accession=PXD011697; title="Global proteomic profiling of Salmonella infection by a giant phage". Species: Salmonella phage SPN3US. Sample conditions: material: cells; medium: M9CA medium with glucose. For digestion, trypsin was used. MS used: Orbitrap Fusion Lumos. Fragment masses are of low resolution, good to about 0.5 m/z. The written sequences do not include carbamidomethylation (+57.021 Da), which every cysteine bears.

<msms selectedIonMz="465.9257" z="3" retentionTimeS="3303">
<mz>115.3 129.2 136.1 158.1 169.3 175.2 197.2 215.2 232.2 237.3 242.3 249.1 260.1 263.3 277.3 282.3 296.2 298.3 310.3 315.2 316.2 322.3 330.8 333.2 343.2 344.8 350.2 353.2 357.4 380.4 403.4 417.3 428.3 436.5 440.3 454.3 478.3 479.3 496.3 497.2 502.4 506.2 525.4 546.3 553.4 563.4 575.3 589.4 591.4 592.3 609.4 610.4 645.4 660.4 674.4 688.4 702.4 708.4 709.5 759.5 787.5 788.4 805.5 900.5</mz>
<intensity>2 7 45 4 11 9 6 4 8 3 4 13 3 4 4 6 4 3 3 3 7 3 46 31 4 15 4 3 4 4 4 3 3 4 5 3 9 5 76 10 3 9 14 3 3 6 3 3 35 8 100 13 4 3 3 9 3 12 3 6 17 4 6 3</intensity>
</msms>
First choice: LKDAYPVLYTGR (very high)
Modifications: none
Formula: C65H102N16O18
Calculated monoisotopic mass: 1394.7558 Da
Mass error: -0.4 ppm
Explained intensity: 68%
Backbone bonds with an ion: 10 of 11
Measured neutral mass: 1394.755 Da
Peak identities: 136.1 = imm(Y), 175.2 = y1, 232.2 = y2, 242.3 = b2, 249.1 = y4 2+, 315.2 = y3-H2O, 316.2 = y3-NH3, 333.2 = y3, 344.8 = b6 2+, 357.4 = b3, 403.4 = y7 2+, 428.3 = b4, 478.3 = y4-H2O, 496.3 = y4, 497.2 = y4 M+1, 591.4 = b5, 592.3 = b5 M+1, 609.4 = y5, 610.4 = y5 M+1, 688.4 = b6, 708.4 = y6, 709.5 = y6 M+1, 787.5 = b7, 805.5 = y7, 900.5 = b8